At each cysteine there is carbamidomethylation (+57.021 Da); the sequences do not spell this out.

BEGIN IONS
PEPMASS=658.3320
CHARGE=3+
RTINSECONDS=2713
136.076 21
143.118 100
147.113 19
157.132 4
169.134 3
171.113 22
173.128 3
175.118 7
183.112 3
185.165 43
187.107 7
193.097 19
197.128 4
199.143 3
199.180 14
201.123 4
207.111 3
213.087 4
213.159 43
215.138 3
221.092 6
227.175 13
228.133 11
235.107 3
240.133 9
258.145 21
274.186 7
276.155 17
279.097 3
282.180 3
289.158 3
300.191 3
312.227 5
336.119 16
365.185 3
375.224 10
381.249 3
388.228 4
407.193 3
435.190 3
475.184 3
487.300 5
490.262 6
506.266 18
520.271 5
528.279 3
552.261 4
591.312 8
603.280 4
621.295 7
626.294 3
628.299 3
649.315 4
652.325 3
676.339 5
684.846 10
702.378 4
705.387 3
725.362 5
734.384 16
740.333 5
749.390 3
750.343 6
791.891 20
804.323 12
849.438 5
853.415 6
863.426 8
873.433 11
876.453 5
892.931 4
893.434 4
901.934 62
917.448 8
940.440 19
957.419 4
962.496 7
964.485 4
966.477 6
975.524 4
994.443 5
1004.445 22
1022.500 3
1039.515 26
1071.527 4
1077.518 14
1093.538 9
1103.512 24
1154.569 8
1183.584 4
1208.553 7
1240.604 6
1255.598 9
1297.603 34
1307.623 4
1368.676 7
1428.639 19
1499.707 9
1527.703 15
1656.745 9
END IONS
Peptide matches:
* GIGYDVLTDRYVDMVEK: fairly high
Formula: C87H137N21O29S; Calculated mass: 1971.9612 Da; Backbone bonds with an ion: 13 of 16; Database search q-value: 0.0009; Source protein: Chaperonin GroEL (groL, E6MF26); Residues: 474-490; Species: Pseudoramibacter alactolyticus
Interpreted peaks: 136.076 = Y immonium, 143.118 = a2, 147.113 = y1, 171.113 = b2, 185.165 = VL-CO internal, 193.097 = GY-CO internal, 197.128 = LT-H2O internal, 213.159 = VL internal, 215.138 = LT internal, 221.092 = GY internal, 228.133 = b3, 258.145 = y2-H2O, 276.155 = y2, 279.097 = YD internal, 336.119 = GYD internal, 375.224 = y3, 435.190 = GYDV internal, 475.184 = DMVE internal, 506.266 = y4, 520.271 = y8^2, 603.280 = y5-H2O, 621.295 = y5, 628.299 = y10^2, 652.325 = p-H2O^3, 676.339 = y11-NH3^2, 684.846 = y11^2, 725.362 = b13-H2O^2, 734.384 = y12^2, 791.891 = y13^2, 873.433 = y14^2, 892.931 = y15-H2O^2, 893.434 = y15-NH3^2, 901.934 = y15^2, 1022.500 = y8-NH3, 1039.515 = y8, 1154.569 = y9, 1255.598 = y10, 1368.676 = y11

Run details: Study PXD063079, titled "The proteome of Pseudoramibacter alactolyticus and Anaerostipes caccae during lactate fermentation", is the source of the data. Species listed for the study: Anaerostipes caccae and Pseudoramibacter alactolyticus. Conditions of this sample: material: cells; time: mid-exponential phase. Cleavage enzyme: trypsin. Fragmentation: HCD; instrument: Q Exactive.